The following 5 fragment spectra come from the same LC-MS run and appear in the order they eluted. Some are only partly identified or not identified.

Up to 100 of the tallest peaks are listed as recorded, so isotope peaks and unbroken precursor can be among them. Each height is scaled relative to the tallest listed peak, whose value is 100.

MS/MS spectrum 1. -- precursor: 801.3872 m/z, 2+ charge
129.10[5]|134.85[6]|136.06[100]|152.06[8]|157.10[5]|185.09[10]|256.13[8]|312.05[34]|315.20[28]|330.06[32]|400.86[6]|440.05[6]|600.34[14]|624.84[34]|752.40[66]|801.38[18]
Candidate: SPAPGAPTRS(ph)PSTPAK
Certainty: 0.70
Lower-ranked matches: SPAPGAPTRSPST(ph)PAK (0.05); SPAPGAPT(ph)RSPSTPAK (0.05)
Positional isomers that this scan does not fully resolve.
Source protein: Myb-binding protein 1A (MYBBP1A, Q9BQG0)
Interpreted peaks, taking the likeliest candidate: 129.10: y1-H2O+, 157.10: a2+, 185.09: b2+, 256.13: b3+, 315.20: y3+, 600.34: y6+, 624.84: y13-H3PO4++, 752.40: p-H3PO4++

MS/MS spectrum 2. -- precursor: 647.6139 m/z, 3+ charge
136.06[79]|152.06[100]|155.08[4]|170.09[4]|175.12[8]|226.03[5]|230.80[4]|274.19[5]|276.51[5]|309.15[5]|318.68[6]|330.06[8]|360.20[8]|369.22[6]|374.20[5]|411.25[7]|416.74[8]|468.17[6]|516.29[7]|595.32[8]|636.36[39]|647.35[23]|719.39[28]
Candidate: QAS(ph)TDAGTAGALT(ph)PQHVR
Certainty: 0.50
Lower-ranked matches: QAST(ph)DAGTAGALT(ph)PQHVR (0.35); QASTDAGT(ph)AGALT(ph)PQHVR (0.05)
Positional isomers that this scan does not fully resolve.
Source protein: Transcriptional coactivator YAP1 (YAP1, P46937)
Interpreted peaks, taking the likeliest candidate: 175.12: y1+, 274.19: y2+, 318.68: y5++, 360.20: y6-H3PO4++, 411.25: y3+, 416.74: y7-H3PO4++, 516.29: y10-H3PO4++, 595.32: y12-H3PO4++, 636.36: y5+, 719.39: y6-H3PO4+

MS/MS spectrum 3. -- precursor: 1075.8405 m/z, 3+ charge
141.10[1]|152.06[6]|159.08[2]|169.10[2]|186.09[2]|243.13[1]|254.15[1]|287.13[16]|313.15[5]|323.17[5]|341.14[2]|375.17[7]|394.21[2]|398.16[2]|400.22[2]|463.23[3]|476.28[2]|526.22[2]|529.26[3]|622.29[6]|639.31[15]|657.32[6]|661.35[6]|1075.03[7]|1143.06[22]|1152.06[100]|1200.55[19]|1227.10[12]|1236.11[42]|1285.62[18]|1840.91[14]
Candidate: TGQLEGAPAPGPAAS(ph)PQTLDHSGATATGGASELK
Certainty: 0.60
Lower-ranked matches: TGQLEGAPAPGPAASPQTLDHS(ph)GATATGGASELK (0.10); TGQLEGAPAPGPAASPQTLDHSGAT(ph)ATGGASELK (0.10); TGQLEGAPAPGPAASPQTLDHSGATAT(ph)GGASELK (0.05)
Positional isomers that this scan does not fully resolve.
Source protein: Hepatocyte nuclear factor 3-alpha (FOXA1, P55317)
Interpreted peaks, taking the likeliest candidate: 141.10: int(AP-CO), 159.08: b2+, 169.10: int(AP), 186.09: int(GQ), 243.13: int(LE), 287.13: b3+, 323.17: int(PAPG), 394.21: int(PGPAA), 400.22: b4+, 476.28: y4+, 529.26: b5+, 639.31: b7-H2O+, 657.32: b7+, 661.35: y7+, 1152.06: y25-H3PO4++, 1236.11: y27-H3PO4++, 1840.91: y19+

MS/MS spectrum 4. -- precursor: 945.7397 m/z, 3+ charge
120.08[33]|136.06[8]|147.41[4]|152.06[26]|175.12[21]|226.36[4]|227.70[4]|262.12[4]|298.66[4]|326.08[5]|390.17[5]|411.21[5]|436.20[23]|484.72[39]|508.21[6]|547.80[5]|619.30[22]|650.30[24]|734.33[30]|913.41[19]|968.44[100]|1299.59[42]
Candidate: AGFNYES(ph)PSKGGNFPSFPHDEVTDR
Certainty: 0.65
Lower-ranked matches: AGFNYESPS(ph)KGGNFPSFPHDEVTDR (0.20)
Positional isomers that this scan does not fully resolve.
Source protein: Zinc finger transcription factor Trps1 (TRPS1, Q9UHF7)
Interpreted peaks, taking the likeliest candidate: 120.08: imm(F), 175.12: y1+, 262.12: int(FN), 390.17: b4+, 436.20: y7++, 484.72: y8++, 619.30: y5+, 650.30: y11++, 734.33: y6+, 968.44: y8+, 1299.59: y11+

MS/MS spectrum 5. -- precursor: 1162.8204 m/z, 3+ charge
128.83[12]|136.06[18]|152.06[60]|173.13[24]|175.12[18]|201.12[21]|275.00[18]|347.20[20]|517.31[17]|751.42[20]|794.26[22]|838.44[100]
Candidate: none found

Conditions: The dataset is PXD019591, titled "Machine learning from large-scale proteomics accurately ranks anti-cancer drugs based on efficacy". Taxonomy: Homo sapiens. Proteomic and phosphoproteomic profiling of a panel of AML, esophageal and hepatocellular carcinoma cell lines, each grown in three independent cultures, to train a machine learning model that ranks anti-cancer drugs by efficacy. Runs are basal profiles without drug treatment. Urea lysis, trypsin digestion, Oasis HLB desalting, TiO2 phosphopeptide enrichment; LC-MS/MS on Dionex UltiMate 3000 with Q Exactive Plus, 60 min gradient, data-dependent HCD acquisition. The sample: material: cancer cell line. Cleavage enzyme: trypsin. The data come from Q Exactive Plus.